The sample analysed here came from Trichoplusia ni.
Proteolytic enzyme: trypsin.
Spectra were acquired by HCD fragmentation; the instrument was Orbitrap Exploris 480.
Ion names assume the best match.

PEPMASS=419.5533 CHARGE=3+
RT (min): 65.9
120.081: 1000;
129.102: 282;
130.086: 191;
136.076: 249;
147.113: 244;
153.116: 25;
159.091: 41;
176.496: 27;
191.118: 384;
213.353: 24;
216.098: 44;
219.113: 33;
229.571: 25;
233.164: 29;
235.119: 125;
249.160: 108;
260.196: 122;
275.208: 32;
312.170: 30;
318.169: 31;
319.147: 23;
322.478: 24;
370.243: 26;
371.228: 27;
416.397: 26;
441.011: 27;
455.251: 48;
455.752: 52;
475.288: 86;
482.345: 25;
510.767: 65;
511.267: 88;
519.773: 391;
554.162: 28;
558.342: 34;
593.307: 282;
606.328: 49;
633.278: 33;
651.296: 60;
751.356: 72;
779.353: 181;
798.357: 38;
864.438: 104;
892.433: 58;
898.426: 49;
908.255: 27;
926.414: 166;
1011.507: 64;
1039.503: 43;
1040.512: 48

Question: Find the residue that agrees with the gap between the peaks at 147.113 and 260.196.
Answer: The gap is 113.083, which matches leucine or isoleucine (L/I), residue mass 113.084.

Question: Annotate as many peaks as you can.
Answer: 120.08 -> F immonium, 129.10 -> y1-18, 130.09 -> y1-17, 147.11 -> y1, 191.12 -> a2, 216.10 -> int. SQ, 219.11 -> b2, 260.20 -> y2, 370.24 -> y3-18, 371.23 -> y3-17, 455.25 -> y7^2, 455.75 -> y7^2 isotope, 475.29 -> y4, 510.77 -> y8-18^2, 519.77 -> y8^2, 593.31 -> y9^2, 606.33 -> y5

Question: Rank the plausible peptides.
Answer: AFERFMSQLK
Confidence in the match: firm, 99%
Alternative assignments: none close

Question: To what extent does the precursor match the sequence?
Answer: Taking 419.5534 as the calculated m/z, the error equals -0.2 ppm.

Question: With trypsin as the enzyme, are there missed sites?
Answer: 1 altogether: after R4.

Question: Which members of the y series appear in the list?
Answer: y1, y2, y4, y5, y7, y8 and y9.

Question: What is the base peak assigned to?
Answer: Peak at m/z 120.081, assigned F immonium: the immonium ion of phenylalanine.